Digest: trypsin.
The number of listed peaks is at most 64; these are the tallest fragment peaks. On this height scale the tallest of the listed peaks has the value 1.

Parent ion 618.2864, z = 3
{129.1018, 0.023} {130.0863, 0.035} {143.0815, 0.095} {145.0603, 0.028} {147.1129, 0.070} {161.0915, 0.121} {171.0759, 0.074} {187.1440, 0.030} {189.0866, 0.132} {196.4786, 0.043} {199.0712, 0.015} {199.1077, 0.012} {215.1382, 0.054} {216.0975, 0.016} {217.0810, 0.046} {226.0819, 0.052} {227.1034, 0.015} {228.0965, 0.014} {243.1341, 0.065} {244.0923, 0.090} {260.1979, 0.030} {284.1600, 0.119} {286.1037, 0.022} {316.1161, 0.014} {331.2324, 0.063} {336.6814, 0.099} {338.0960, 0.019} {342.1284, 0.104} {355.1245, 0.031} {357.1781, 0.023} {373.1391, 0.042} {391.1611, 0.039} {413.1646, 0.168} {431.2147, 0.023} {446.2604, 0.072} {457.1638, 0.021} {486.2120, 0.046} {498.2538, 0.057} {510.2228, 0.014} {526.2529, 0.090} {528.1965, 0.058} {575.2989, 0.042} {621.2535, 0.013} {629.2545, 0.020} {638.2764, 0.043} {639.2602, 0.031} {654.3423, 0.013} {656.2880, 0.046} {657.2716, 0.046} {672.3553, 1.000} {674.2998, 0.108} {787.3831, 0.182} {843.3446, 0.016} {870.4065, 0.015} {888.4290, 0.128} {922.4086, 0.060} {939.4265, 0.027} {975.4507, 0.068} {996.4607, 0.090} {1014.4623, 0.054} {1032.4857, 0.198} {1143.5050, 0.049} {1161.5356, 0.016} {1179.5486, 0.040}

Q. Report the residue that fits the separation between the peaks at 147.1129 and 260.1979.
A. That is a gap of 113.0850, so it matches leucine or isoleucine (L/I) (residue mass 113.0841).

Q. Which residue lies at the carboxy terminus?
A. It is lysine (K).

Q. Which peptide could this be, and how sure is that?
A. STLENEFGSTDPEDAIK
Reliability: 99%

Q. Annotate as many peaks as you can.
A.
129.1018: y1-H2O
130.0863: y1-NH3
145.0603: int GS
147.1129: y1
161.0915: a2
171.0759: b2-H2O
187.1440: int TL-CO
189.0866: b2
199.0712: int TD-H2O
199.1077: int PE-CO
215.1382: int TL
216.0975: int EN-CO
217.0810: int TD
226.0819: int EN-H2O
227.1034: int PE
243.1341: int LE
244.0923: int EN
260.1979: y2
284.1600: b3-H2O
316.1161: int EDA
331.2324: y3
336.6814: y6^2
342.1284: int DPE
357.1781: int LEN
391.1611: int NEF
413.1646: int PEDA
431.2147: b4
446.2604: y4
526.2529: int PEDAI
575.2989: y5
654.3423: y6-H2O
656.2880: b6-H2O
657.2716: b6-NH3
672.3553: y6
674.2998: b6
787.3831: y7
888.4290: y8
975.4507: y9
1014.4623: y10-H2O
1032.4857: y10
1161.5356: y11-H2O
1179.5486: y11

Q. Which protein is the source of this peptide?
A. Ribosome maturation protein SDO1/SBDS N-terminal domain-containing protein (SMACR_04847, A5AC82), residues 67 to 83.

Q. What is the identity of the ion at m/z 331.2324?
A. Peak at m/z 331.2324, assigned y3: the last 3 residues (AIK), charge 1+.

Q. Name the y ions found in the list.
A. y1, y2, y3, y4, y5, y6, y7, y8, y9, y10 and y11.